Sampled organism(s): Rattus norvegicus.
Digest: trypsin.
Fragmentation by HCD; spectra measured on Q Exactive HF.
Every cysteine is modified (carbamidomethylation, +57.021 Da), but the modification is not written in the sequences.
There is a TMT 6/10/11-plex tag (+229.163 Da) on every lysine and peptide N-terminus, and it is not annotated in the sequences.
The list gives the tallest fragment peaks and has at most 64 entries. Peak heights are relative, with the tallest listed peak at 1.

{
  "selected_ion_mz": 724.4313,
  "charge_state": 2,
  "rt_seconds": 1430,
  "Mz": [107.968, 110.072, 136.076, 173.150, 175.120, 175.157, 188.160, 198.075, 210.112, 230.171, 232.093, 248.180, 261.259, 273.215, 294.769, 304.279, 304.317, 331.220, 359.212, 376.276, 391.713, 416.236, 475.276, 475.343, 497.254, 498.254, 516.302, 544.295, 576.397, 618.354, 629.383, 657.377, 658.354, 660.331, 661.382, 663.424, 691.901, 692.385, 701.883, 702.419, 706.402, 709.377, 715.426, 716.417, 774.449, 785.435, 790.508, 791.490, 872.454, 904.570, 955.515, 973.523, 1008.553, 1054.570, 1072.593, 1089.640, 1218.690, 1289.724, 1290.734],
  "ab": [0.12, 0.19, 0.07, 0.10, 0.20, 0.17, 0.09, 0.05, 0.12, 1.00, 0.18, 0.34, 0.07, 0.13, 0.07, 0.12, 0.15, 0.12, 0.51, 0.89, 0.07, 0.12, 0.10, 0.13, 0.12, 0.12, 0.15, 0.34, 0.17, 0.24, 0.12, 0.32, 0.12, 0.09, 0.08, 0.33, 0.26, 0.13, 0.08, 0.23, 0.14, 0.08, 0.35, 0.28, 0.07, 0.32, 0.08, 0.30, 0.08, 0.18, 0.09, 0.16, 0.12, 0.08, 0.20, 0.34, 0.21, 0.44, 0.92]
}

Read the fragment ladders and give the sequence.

Converting the precursor at m/z 724.4313 (2+) to neutral mass gives 1446.848 Da.

The y ladder begins at 19.018 (water plus a proton) and is read from the C-terminus:
y1 376.276: +357.258 = K(+229.16)
y2 475.343: +99.067 = V
y3 576.397: +101.054 = T
y4 663.424: +87.027 = S
y5 791.490: +128.066 = Q
y6 904.570: +113.080 = L/I
y8 1089.640: +185.070 = possibly A + N, or G + Q (order not shown)
Delta (MH+ - last y): 358.22 = E with the terminal +229.16

The b-ion series, read from the N-terminus, with a start of 1.007 (one proton):
b1 359.212: +358.205 = E with the terminal +229.16
b2 416.236: +57.024 = G
b3 544.295: +128.059 = Q
b4 657.377: +113.082 = L/I
b5 785.435: +128.058 = Q
b6 872.454: +87.019 = S
Step from the final b ion to the whole peptide (MH+ - H2O): 557.39 = a gap, not read here

This spectrum was matched to EGQLQSTVK, which has a computed mass of 1446.845 Da. Note that the steps do not separate L from I.

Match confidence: 99%
Annotation: 230.171 cleaved tag, 331.220 a1, 359.212 b1, 376.276 y1, 416.236 b2, 475.343 y2, 516.302 a3, 544.295 b3, 576.397 y3, 629.383 a4, 657.377 b4, 663.424 y4, 715.426 p-H2O++, 774.449 y5-NH3, 785.435 b5, 791.490 y5, 872.454 b6, 904.570 y6, 955.515 b7-H2O, 973.523 b7, 1054.570 b8-H2O, 1072.593 b8, 1089.640 y8